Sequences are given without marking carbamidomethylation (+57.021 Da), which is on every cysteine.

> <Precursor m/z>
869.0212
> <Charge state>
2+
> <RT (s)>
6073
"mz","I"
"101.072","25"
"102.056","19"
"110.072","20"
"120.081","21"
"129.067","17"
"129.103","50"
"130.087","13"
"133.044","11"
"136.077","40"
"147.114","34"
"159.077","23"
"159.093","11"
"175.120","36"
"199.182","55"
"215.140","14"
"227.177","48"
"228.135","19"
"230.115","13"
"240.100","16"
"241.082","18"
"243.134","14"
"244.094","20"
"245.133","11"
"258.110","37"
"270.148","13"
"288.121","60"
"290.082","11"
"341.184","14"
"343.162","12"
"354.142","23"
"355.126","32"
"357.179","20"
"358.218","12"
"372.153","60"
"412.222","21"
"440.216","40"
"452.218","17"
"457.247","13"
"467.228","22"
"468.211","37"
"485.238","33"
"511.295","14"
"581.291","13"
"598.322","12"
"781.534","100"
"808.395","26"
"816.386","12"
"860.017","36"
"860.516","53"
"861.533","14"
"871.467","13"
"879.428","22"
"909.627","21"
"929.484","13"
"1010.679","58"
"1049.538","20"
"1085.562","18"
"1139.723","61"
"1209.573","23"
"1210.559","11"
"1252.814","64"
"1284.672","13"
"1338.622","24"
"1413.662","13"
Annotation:
- y1, 175.12
- y7, 781.53
- y8, 909.63
- y9, 1010.68
- y10, 1139.72
- y11, 1252.81
- b2, 258.11
- b3, 372.15
- b4, 485.24
- b5, 598.32
- b2-H2O, 240.10
- b2-NH3, 241.08
- b3-H2O, 354.14
- b3-NH3, 355.13
- b4-H2O, 467.23
- b4-NH3, 468.21
- b5-NH3, 581.29
- a1, 101.07
- a2, 230.12
- a4, 457.25
- precursor-H2O++, 860.02
- precursor-NH3++, 860.52
- int(IL-CO), 199.18
- int(LE-CO), 215.14
- int(IL), 227.18
- int(NI), 228.14
- int(LE), 243.13
- int(EN), 244.09
- int(ENI), 357.18
- Imm-E, 102.06
Possible peptides:
- QENILETKPAIIVLR: 0.99
PTMs: none; Calculated mass: 1736.0196 Da; Bond coverage: 8 of 14; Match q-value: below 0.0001; Protein match: Growth regulation protein (CAALFM_C700810WA, A0A1D8PQP1); Species: Candida albicans; Measured neutral mass: 1736.028 Da; Residues the ladder does not order: Q1-E2, P9-L14

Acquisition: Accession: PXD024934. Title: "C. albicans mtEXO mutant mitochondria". Sample source (organism): Candida albicans. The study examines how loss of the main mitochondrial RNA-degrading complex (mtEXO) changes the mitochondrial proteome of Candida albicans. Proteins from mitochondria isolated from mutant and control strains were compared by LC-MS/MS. Conditions of this sample: material: isolated mitochondria; extract: FASP trypsin digest. Protease for the digest: trypsin. Acquired on LTQ Orbitrap Elite with HCD.